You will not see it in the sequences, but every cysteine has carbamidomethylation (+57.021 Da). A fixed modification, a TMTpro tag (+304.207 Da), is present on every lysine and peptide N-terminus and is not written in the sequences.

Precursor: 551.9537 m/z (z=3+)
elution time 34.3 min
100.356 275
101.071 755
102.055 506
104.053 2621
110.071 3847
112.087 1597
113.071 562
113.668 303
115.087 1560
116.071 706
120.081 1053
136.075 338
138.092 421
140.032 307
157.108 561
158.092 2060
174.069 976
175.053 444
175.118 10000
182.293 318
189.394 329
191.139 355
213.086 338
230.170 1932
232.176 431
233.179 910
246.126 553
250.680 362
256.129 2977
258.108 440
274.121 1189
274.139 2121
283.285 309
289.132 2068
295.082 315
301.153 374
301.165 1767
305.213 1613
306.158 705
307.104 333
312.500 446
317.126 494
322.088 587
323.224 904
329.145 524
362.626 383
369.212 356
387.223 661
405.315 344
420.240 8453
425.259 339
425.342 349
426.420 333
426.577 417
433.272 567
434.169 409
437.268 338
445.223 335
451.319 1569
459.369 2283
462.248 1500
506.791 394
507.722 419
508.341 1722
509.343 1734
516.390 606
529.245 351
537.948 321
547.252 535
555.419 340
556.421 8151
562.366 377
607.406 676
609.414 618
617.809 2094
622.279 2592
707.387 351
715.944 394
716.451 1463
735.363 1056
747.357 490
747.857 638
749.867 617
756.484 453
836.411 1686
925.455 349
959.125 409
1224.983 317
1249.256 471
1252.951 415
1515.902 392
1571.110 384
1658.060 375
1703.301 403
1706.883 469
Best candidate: DQGGRTLCGVMR, 99%
Mods: only the fixed ones | Formula: C60[13C]7H117N21[15N]2O21S2 | Calculated monoisotopic mass: 1652.8411 Da | Mass error: -1.1 ppm | Share of listed intensity explained: 39% | Backbone bonds with an ion: 7 of 11 | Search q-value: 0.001 | Protein's organism: Homo sapiens | Residues whose order the peaks leave open: Q2-R5, G9-V10
Marked peaks: y1 = 175.118, y2 = 306.158, y4 = 462.248, y5 = 622.279, y6 = 735.363, y7 = 836.411, y11++ = 617.809, b1 = 420.240, y1-H2O = 157.108, y1-NH3 = 158.092, y2-NH3 = 289.132, y4-NH3 = 445.223, CGV internal = 317.126, imm. Q = 101.071, imm. M = 104.053, imm. R-NH3 = 112.087, cleaved tag = 305.213

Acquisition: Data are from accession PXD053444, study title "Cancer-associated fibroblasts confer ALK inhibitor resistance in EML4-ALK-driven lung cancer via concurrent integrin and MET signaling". Sampled organism(s): Homo sapiens. Urea lysis, reduction/alkylation, Lys-C digestion, TMTpro 16-plex labelling, pooling, high-pH reversed-phase fractionation into 24 concatenated fractions; nanoLC C18 120-min gradient, Q Exactive HF-X, top-20 DDA. Sample conditions: run type: fraction series; extract: whole proteome (no phospho-enrichment); tmt channels: vehicle (DMSO) or ALK inhibitor (AL1), monoculture or coculture with fibroblasts, 4 replicates each; fraction: 11. Fragmentation: HCD.